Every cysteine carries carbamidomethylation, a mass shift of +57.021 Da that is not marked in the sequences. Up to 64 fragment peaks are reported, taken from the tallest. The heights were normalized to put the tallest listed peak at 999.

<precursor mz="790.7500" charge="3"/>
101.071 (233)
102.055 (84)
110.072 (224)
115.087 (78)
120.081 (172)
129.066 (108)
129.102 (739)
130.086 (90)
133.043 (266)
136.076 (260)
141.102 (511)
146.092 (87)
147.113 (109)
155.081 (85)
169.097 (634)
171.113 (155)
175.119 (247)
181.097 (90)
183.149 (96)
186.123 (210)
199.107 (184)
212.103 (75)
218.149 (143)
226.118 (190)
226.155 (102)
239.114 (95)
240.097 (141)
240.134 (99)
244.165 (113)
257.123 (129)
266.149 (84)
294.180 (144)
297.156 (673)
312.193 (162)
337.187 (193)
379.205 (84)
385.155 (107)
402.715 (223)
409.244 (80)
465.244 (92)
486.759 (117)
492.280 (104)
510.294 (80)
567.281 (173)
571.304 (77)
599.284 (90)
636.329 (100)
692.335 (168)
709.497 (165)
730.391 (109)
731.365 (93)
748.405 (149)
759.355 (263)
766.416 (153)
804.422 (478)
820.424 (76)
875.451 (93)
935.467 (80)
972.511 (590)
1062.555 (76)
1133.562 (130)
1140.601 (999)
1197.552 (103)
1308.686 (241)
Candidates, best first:
1. QQPTPLTPAQPAPAPAPATTTGTR - 90%
Calculated mass: 2369.2339 Da
Intensity explained: 46%
Source protein: Calcineurin-binding protein cabin-1 (CABIN1, Q9Y6J0)
Taxon: Homo sapiens
Measured neutral mass: 2369.228 Da
Order not fixed by the main ion series: P3-T7, P8-Q10, P11-A12, P13-A14, P17-A18, T19-T23
Identified fragments:
ion	m/z
a1	101.071
y1	175.119
b2-H2O	239.114
b2-NH3	240.097
int(APA)	240.134
b2	257.123
int(PAP)	266.149
int(TPL-H2O)	294.180
int(PAQ)	297.156
int(TPL)	312.193
int(PAPA)	337.187
y8^2	402.715
int(PTPL)	409.244
int(PAQPA)	465.244
y10^2	486.759
int(PTPLT)	510.294
y6	636.329
b7-H2O	748.405
b7	766.416
y8	804.422
y9	875.451
y10	972.511
b10	1062.555
y12	1140.601
y14	1308.686

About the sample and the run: Sample species: Homo sapiens. Experimental condition: material: peripheral blood mononuclear cells; treatment: untreated control; extract: nuclear proteins; method: Q Exactive LC-MS/MS. Protease: trypsin. Fragment ions were generated by HCD.